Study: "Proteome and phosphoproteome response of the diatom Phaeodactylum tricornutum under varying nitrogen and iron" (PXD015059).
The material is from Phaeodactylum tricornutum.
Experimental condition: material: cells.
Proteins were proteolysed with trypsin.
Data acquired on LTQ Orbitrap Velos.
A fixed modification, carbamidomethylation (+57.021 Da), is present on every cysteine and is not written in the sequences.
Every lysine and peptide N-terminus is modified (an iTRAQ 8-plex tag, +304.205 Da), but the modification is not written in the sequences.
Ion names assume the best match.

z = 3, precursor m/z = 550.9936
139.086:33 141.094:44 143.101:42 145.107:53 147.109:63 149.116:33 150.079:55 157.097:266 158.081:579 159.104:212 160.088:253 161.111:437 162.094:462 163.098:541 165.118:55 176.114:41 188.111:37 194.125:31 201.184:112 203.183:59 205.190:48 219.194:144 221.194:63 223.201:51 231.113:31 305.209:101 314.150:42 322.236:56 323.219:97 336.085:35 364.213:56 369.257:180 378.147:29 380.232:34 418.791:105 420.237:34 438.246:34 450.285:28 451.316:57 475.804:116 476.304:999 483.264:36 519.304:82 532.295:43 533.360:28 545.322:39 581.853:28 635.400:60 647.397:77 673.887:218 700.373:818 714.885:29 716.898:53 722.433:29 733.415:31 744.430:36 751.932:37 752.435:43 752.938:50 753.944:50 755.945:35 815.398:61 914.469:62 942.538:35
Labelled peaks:
305.209 tag ion
369.257 b1++
418.791 b2++
476.304 b3++
545.322 precursor-NH3+++
581.853 b5++
700.373 y7
815.398 y8
914.469 y9
Best hit: KVDPNSVAGR [90%]
Formula: C57[13C]14H123N21[15N]2O21; Theoretical neutral mass: 1649.9674 Da; Mass error: -5.1 ppm; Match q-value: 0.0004; Source protein: non-specific serine/threonine protein kinase (PHATRDRAFT_46154, B7G086); Residues: 435-444; Organism: Phaeodactylum tricornutum; Precursor neutral mass: 1649.959 Da; Order not shown by the fragments: P4-N5, S6-R10